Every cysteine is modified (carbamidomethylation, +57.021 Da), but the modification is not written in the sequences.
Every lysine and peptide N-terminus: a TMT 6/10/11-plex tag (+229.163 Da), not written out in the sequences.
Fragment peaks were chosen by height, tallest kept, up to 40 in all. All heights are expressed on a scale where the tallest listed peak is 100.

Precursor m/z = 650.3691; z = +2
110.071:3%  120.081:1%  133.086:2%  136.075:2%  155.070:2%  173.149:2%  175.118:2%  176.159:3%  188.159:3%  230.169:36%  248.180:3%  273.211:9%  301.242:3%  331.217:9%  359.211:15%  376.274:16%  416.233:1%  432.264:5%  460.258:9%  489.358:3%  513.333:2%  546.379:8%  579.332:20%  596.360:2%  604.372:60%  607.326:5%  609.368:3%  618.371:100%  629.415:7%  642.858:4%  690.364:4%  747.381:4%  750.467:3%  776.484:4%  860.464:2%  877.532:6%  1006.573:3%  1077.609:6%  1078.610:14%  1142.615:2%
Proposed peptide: ETFM(+15.99)GLK
Assignment confidence: 0.99
Elemental formula: C53[13C]8H100N10[15N]2O16S
Intensity explained: 65%
Organism: Mus musculus
Matched peaks: 618.371 (parent-CH4SO++), 230.169 (cleaved tag), 579.332 (a3), 376.274 (y1), 359.211 (b1), 460.258 (b2), 331.217 (a1), 546.379 (y3), 629.415 (y4-CH4SO), 877.532 (y6-CH4SO), 607.326 (b3), 432.264 (a2), 747.381 (b5-CH4SO), 690.364 (b4-CH4SO), 776.484 (y5-CH4SO), 489.358 (y2), 860.464 (b6-CH4SO), 120.081 (imm. F)

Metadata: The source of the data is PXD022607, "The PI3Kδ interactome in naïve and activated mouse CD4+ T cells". The specimen is from Mus musculus. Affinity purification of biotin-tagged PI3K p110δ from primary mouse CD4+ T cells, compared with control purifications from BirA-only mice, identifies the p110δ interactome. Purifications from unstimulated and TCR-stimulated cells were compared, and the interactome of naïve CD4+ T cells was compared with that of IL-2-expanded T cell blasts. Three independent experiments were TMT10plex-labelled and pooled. Recorded for this sample: material: CD4+ T cell blasts; extract: streptavidin affinity purification; mixed: p110δ-AviTag vs control pull-down, unstimulated vs TCR-stimulated. Enzymatic digestion was performed using trypsin. The measurements used Q Exactive Plus as the mass spectrometer and HCD for fragmentation.